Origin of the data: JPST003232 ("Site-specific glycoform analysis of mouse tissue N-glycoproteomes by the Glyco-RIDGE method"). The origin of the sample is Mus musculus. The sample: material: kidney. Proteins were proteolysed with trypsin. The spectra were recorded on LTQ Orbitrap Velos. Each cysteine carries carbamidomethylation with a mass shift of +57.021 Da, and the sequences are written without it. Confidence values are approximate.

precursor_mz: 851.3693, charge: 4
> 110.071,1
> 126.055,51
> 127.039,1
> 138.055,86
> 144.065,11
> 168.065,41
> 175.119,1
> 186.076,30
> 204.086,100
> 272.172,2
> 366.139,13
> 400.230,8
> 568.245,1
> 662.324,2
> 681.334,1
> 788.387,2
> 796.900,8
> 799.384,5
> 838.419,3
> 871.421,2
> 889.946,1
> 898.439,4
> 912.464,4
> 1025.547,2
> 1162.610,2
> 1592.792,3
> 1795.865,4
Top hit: NSTQHIIHFDQPR carrying about 1810 Da of N-glycan of unsettled composition
Confidence in the match: strong
Measured neutral mass: 3401.448 Da
Fragment annotation: 110.071 [imm(H)] | 138.055 [ox HexNAc fragment] | 144.065 [ox HexNAc fragment] | 168.065 [ox HexNAc-2H2O] | 175.119 [y1+] | 186.076 [ox HexNAc-H2O] | 204.086 [ox HexNAc] | 272.172 [y2+] | 366.139 [ox HexHexNAc] | 400.230 [y3+] | 568.245 [b5+] | 662.324 [y5+] | 681.334 [b6+] | 796.900 [Y0++] | 799.384 [y6+] | 898.439 [Y1++] | 912.464 [y7+] | 1025.547 [y8+] | 1162.610 [y9+] | 1592.792 [Y0+] | 1795.865 [Y1+]